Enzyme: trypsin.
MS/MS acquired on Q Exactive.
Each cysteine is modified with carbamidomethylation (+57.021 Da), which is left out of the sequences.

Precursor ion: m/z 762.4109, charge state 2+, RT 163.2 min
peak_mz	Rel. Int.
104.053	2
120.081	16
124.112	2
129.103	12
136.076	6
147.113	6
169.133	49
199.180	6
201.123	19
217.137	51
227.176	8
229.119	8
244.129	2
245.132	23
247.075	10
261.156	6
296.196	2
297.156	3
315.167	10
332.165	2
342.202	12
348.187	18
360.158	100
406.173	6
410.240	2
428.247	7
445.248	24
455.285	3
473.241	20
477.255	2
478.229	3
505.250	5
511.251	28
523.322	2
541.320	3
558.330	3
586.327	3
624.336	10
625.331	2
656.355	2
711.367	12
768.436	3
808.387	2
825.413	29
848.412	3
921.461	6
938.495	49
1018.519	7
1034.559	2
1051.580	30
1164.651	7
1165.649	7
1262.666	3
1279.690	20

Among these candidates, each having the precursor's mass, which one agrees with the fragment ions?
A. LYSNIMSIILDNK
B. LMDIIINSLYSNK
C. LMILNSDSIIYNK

The answer is LMDIIINSLYSNK, option B. Matches among the b and y ions: 4 for A, 14 for B and 4 for C.

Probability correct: 99%
Peaks accounted for:
| m/z | ion |
|---|---|
| 147.113 | y1 |
| 261.156 | y2 |
| 348.187 | y3 |
| 511.251 | y4 |
| 624.336 | y5 |
| 711.367 | y6 |
| 825.413 | y7 |
| 938.495 | y8 |
| 1051.580 | y9 |
| 1279.690 | y11 |
| 245.132 | b2 |
| 360.158 | b3 |
| 473.241 | b4 |
| 586.327 | b5 |
| 129.103 | y1-H2O |
| 244.129 | y2-NH3 |
| 808.387 | y7-NH3 |
| 921.461 | y8-NH3 |
| 1034.559 | y9-NH3 |
| 1262.666 | y11-NH3 |
| 217.137 | a2 |
| 332.165 | a3 |
| 445.248 | a4 |
| 558.330 | a5 |
| 199.180 | internal II-CO |
| 201.123 | internal SL |
| 227.176 | internal II |
| 229.119 | internal DI |
| 247.075 | internal MD |
| 297.156 | internal INS-H2O |
| 315.167 | internal INS |
| 342.202 | internal DII |
| 428.247 | internal IINS |
| 455.285 | internal DIII |
| 478.229 | internal NSLY |
| 104.053 | imm(M) |
| 136.076 | imm(Y) |